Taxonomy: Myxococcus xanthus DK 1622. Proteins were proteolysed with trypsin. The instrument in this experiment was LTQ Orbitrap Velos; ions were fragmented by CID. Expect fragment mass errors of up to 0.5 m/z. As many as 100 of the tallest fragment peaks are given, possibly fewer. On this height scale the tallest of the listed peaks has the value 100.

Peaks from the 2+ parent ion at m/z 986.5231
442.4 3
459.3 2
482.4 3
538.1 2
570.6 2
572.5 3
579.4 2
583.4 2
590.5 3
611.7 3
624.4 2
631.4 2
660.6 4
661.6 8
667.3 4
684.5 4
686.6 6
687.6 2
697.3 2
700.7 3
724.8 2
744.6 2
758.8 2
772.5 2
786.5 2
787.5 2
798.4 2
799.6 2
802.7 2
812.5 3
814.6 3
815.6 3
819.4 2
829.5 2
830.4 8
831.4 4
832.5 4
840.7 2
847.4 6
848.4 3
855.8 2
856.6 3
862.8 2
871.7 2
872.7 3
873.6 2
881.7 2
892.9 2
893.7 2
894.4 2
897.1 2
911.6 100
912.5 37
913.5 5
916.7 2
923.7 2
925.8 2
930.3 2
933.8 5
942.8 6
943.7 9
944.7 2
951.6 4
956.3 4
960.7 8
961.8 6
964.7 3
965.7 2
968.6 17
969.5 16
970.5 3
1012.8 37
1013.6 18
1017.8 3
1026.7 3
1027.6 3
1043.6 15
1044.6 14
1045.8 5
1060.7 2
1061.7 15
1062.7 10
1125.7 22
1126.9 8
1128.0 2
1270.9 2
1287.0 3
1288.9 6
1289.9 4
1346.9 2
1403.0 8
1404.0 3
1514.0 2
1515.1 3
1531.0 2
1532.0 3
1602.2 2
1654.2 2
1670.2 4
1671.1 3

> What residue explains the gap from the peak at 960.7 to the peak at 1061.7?
Delta = 101.0; match: threonine (T) (residue mass 101.0).

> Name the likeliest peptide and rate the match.
LGAEAQNYLTPGANLGVGAR, probability 0.99

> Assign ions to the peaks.
* 459.3 = y5
* 572.5 = y6 +L
* 686.6 = y7 +N
* 814.6 = y9 +GA
* 911.6 = y10 +P
* 1012.8 = y11 +T
* 1125.7 = y12 +L
* 1288.9 = y13 +Y
* 1403.0 = y14 +N
* 1531.0 = y15 +Q
* 570.6 = b6
* 684.5 = b7 +N
* 847.4 = b8 +Y
* 960.7 = b9 +L
* 1061.7 = b10 +T
* 1287.0 = b13 +PGA
* 1670.2 = b17
* 829.5 = b8-H2O
* 830.4 = b8-NH3
* 942.8 = b9-H2O
* 943.7 = b9-NH3
* 1043.6 = b10-H2O
* 687.6 = y7 iso1
* 831.4 = b8-NH3 iso1
* 848.4 = b8 iso1
* 912.5 = y10 iso1
* 944.7 = b9-NH3 iso1
* 961.8 = b9 iso1
* 1013.6 = y11 iso1
* 1062.7 = b10 iso1
* 1126.9 = y12 iso1
* 1289.9 = y13 iso1
* 1404.0 = y14 iso1
* 1671.1 = b17 iso1

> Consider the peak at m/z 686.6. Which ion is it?
The peak at m/z 686.6 is assigned to y7, which represents the last 7 residues (NLGVGAR), charge 1+.

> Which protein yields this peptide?
Outer membrane beta-barrel domain-containing protein (MXAN_2540, Q1D9B4), residues 189 to 208.

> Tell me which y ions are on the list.
y5, y6, y7, y9, y10, y11, y12, y13, y14 and y15.